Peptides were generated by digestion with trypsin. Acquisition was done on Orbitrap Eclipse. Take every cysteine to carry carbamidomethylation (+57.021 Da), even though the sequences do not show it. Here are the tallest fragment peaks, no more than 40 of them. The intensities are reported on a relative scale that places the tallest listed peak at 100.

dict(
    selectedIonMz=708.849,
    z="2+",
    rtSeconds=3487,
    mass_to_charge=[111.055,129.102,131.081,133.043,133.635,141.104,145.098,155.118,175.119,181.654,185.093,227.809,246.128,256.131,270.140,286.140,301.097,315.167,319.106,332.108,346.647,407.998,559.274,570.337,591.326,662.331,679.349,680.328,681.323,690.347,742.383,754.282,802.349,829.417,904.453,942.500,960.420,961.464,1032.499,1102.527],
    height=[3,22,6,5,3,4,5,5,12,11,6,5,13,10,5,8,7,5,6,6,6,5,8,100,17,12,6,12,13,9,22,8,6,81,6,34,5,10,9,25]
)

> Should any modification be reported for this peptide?
Negative.

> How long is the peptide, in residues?
Number of residues: 14.

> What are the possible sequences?
GVGTCISGDPNALR (prob. 99%)

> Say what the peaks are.
570.337: y(5) | 829.417: y(8) | 942.500: y(9) | 1102.527: y(10) | 742.383: y(7) | 129.102: a(2) | 680.328: y(13)++ | 175.119: y(1) | 301.097: int. GTC-H2O | 319.106: int. GTC | 315.167: b(4) | 133.043: Imm-C(cam)

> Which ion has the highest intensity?
m/z 570.337 is due to y(5), that is, the last 5 residues (PNALR), charge 1+.